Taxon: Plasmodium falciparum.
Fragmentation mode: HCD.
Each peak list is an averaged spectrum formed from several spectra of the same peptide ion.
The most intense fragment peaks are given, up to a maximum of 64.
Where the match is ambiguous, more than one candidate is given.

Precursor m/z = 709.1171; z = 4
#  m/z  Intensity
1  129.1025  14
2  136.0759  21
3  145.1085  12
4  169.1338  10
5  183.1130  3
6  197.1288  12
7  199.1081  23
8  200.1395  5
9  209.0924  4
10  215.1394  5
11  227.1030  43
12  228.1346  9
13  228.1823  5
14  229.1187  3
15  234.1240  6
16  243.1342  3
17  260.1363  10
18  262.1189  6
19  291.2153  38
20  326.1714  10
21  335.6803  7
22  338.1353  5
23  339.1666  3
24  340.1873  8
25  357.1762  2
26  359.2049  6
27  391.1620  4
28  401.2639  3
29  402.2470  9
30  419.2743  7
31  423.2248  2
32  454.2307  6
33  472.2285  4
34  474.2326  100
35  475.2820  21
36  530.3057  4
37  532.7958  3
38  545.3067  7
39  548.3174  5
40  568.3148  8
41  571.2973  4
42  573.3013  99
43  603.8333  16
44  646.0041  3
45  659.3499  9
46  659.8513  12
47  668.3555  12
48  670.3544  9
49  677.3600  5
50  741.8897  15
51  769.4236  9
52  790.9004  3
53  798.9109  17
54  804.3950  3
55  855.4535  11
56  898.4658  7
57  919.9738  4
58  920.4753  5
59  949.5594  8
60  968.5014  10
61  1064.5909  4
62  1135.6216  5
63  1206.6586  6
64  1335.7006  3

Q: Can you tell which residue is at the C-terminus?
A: Lysine, i.e. K.

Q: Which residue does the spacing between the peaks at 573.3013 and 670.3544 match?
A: The two peaks differ by 97.0531; this matches proline (P), residue mass 97.0528.

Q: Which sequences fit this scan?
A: (+144.10)-DVDVPVEPEINFEAADK(+144.10)EEQK(+144.10) (99%)

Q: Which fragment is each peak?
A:
b3 474.23
b4 573.30
int. EP 227.10
y1 291.22
int. EP-CO 199.11
y5^2 475.28
y11^2 798.91
y8^2 603.83
y10^2 741.89
int. VP 197.13
y9^2 668.36
intact tag 145.11
y12^2 855.45
y14^2 968.50
int. PVE 326.17
int. VP-CO 169.13
b1 260.14
b6 769.42
b5 670.35
y2-NH3 402.25
y4-H2O 659.35
int. IN 228.13
y7^2 568.31
y5 949.56
int. PEI 340.19
y2 419.27
a4 545.31
b7 898.47
b2 359.20
int. NF-CO 234.12
int. PEIN 454.23
y8 1206.66
int. NF 262.12
y4 677.36
y3 548.32
int. EI-CO 215.14
y13^2 M+1 920.48
int. IN-CO 200.14
y7 1135.62
y13^2 919.97
y6 1064.59
int. NFE 391.16
int. EP-H2O 209.09
y3-H2O 530.31
y9 1335.70
int. VE 229.12
y6^2 532.80
y2-H2O 401.26
int. EI 243.13
y14^3 646.00
int. EIN-H2O 339.17
int. PVEP 423.22
int. EIN 357.18